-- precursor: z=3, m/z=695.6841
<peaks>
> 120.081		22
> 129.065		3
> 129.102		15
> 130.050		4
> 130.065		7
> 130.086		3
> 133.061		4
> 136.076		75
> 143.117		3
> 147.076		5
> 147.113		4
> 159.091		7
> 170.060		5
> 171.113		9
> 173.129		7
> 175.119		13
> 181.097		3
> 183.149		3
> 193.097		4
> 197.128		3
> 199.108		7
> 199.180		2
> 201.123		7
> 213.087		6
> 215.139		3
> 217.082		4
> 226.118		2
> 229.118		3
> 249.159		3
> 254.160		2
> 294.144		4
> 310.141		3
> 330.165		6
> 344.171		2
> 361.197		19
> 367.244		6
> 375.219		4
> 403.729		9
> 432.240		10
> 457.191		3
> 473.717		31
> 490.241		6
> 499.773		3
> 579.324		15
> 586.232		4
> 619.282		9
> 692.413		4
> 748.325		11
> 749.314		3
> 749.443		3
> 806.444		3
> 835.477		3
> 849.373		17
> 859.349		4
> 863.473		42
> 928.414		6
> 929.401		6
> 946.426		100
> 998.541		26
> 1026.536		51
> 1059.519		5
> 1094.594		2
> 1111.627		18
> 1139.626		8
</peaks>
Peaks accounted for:
y1	175.119
y2	361.197
y3	490.241
y4	619.282
y5	748.325
y6	849.373
y7	946.426
y7++	473.717
y8	1059.519
b2	254.160
b3	367.244
b5	579.324
b6	692.413
b7++	375.219
b8	806.444
b8++	403.729
b9	863.473
b9++	432.240
b10	1026.536
b11	1139.626
y2-NH3	344.171
y7-H2O	928.414
y7-NH3	929.401
a9	835.477
a10	998.541
a11	1111.627
internal-IG-CO	143.117
internal-IG	171.113
internal-PT-H2O	181.097
internal-PT	199.108
internal-DI-CO	201.123
internal-PD	213.087
internal-DI	229.118
internal-PTEE	457.191
internal-PTEEE	586.232
imm. Y	136.076
imm. W	159.091
First choice: RPIPDIGGGYIPTEEEWR
Confidence: 99%
Chemical formula: C94H141N25O29; Calculated mass: 2084.0327 Da; Mass error: -1.1 ppm; Cleavages seen: 15 of 17; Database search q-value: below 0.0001; Protein's organism: Mus musculus; Measured neutral mass: 2084.030 Da

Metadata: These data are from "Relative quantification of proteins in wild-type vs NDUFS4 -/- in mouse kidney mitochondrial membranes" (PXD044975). The material is from Mus musculus. The study examines how loss of complex I subunit NDUFS4, in a mouse model of Leigh syndrome, affects complex I structure, assembly and function. This dataset gives label-free relative quantification of proteins in kidney mitochondrial membranes from wild-type and ndufs4 knockout littermates, with repeated injections of one sample per genotype. Experimental condition: material: kidney mitochondrial membranes; genotype: Ndufs4 knockout (-/-); health: Leigh syndrome model; time: age 4-5 weeks. The proteins were cleaved with trypsin. Instrument used: Q Exactive HF. Fragmentation used: HCD.